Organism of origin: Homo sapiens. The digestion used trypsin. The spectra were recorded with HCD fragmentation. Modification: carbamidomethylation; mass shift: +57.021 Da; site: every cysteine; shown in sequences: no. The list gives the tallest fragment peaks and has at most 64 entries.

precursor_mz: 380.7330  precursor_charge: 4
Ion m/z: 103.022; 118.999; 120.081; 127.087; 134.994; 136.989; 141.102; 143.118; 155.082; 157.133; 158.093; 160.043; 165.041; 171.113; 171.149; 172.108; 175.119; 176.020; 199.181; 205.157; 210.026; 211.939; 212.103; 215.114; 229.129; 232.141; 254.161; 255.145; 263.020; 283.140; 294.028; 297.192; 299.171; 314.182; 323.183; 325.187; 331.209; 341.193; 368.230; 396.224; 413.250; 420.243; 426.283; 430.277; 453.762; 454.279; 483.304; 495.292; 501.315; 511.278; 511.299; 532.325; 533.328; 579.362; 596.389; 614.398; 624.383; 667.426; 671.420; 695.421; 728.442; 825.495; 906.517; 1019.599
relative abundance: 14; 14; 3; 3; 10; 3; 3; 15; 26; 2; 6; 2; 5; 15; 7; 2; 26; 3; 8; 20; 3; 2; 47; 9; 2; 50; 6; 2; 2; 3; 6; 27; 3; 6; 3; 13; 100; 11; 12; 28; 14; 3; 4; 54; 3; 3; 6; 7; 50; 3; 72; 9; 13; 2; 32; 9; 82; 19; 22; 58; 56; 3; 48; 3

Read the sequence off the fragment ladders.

The precursor appears at m/z 380.7330 with charge 4+; its neutral mass is 1518.903 Da.

y series read C-terminus first; origin at water plus a proton (19.018):
y1 175.119: +156.101 = R
y2 232.141: +57.022 = G
y3 331.209: +99.068 = V
y4 430.277: +99.068 = V
y5 501.315: +71.038 = A
y6 614.398: +113.083 = L/I
y7 671.420: +57.022 = G
y8 728.442: +57.022 = G
y9 825.495: +97.053 = P
Step from the last y ion to MH+: 694.42 = residues not identified by this step

Reading the b ions from the N-terminus, with a proton (1.007) as the start:
b2 254.161: +253.154 = a gap that fits P + R (order open)
b3 341.193: +87.032 = S
b4 454.279: +113.086 = L/I
b5 511.299: +57.020 = G
b6 624.383: +113.084 = L/I
b7 695.421: +71.038 = A
b ion 906.517: +211.096 = a gap that fits N + P (order open)
b ion 1019.599: +113.082 = L/I

Result: <gap 253.154>SLGLAPGGLAVVGR, incomplete where a mass is shown. Each L may be isoleucine.

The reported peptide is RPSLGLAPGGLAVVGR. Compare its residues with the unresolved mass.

Gap 253.154 -> RP (253.154)
Its calculated mass is 1518.899 Da, and the precursor gives 1518.903.

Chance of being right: 99%
Identified fragments: 127.087 (internal PG-CO), 143.118 (internal LG-CO), 155.082 (internal PG), 158.093 (y1-NH3), 171.113 (internal LG), 175.119 (y1), 212.103 (internal PGG), 215.114 (y2-NH3), 232.141 (y2), 254.161 (b2), 283.140 (internal APGG), 299.171 (internal GGLA), 314.182 (y3-NH3), 323.183 (b3-H2O), 325.187 (internal PGGL), 331.209 (y3), 341.193 (b3), 396.224 (internal PGGLA), 413.250 (y9 2+), 426.283 (a4), 430.277 (y4), 453.762 (b10 2+), 454.279 (b4), 483.304 (a5), 495.292 (internal PGGLAV), 501.315 (y5), 511.299 (b5), 596.389 (a6), 614.398 (y6), 624.383 (b6), 667.426 (a7), 671.420 (y7), 695.421 (b7), 728.442 (y8), 825.495 (y9), 906.517 (b10), 1019.599 (b11)